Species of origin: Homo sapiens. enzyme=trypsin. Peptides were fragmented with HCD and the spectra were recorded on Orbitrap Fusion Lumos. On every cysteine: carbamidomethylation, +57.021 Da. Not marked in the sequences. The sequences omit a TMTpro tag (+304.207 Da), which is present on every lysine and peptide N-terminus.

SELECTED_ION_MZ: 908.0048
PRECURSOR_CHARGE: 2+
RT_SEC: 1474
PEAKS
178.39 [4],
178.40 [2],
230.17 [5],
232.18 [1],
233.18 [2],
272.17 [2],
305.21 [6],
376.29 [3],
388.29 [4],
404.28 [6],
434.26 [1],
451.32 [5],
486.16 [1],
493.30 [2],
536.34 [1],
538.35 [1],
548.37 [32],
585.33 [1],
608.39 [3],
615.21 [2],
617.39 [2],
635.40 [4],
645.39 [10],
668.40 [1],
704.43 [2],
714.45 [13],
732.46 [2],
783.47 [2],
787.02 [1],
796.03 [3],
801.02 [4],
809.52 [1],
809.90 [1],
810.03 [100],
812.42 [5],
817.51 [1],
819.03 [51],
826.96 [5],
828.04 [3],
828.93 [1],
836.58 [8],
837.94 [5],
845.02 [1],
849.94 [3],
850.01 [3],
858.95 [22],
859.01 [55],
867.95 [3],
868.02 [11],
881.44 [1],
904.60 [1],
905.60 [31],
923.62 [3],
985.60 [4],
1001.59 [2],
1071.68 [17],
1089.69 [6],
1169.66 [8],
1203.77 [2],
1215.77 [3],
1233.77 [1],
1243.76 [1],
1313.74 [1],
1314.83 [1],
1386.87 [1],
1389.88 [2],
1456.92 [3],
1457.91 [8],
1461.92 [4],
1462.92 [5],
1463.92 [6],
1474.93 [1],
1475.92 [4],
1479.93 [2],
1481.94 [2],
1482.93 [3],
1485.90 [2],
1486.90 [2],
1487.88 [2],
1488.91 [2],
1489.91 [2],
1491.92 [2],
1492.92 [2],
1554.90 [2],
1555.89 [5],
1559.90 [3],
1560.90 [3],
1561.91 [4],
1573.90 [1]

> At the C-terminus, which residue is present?
Residue: lysine (K).

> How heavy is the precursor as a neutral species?
1813.995 Da, obtained as 2 × (m/z − 1.00728).

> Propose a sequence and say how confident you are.
VKS(ph)PS(ph)PK, 99%

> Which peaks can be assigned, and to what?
{"451.32": "y1", "548.37": "y2", "812.42": "y4", "404.28": "b1", "836.58": "b2", "617.39": "y3-H3PO4", "714.45": "y4-H3PO4", "881.44": "y5-H3PO4", "1313.74": "y6-H3PO4", "905.60": "b3-H3PO4", "1169.66": "b5-H3PO4", "585.33": "b5-H3PO4 2+", "376.29": "a1", "859.01": "parent-H3PO4 2+", "305.21": "whole tag"}

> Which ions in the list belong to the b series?
b1 and b2.

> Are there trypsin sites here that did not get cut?
n = 1; after K2.

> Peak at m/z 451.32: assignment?
m/z 451.32 is identified as y1, representing the last residue (K), charge 1+.